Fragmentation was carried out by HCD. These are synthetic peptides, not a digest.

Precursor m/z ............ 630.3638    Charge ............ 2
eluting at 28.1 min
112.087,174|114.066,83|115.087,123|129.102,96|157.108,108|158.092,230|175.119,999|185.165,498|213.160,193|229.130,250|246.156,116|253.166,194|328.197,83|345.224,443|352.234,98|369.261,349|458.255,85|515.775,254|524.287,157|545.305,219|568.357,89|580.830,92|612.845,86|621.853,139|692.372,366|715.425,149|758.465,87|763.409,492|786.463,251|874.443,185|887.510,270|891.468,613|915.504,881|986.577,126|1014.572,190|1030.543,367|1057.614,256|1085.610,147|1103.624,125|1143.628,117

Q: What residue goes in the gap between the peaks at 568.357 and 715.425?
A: For a gap of 147.068, the match is phenylalanine (F), with residue mass 147.068.

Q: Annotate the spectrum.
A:
* 175.119 = y1
* 246.156 = y2
* 345.224 = y3
* 545.305 = y5
* 692.372 = y6
* 763.409 = y7
* 891.468 = y8
* 524.287 = y9²⁺
* 580.830 = y10²⁺
* 213.160 = b2
* 369.261 = b3
* 568.357 = b5
* 715.425 = b6
* 786.463 = b7
* 915.504 = b8
* 458.255 = b8²⁺
* 1014.572 = b9
* 1085.610 = b10
* 157.108 = y1-H2O
* 158.092 = y1-NH3
* 229.130 = y2-NH3
* 328.197 = y3-NH3
* 874.443 = y8-NH3
* 1030.543 = y9-NH3
* 515.775 = y9-NH3²⁺
* 1143.628 = y10-NH3
* 352.234 = b3-NH3
* 185.165 = a2
* 758.465 = a7
* 887.510 = a8
* 986.577 = a9
* 1057.614 = a10
* 621.853 = precursor-NH3²⁺
* 112.087 = imm R-NH3

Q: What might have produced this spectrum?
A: VLRQAFAEVAR (99%)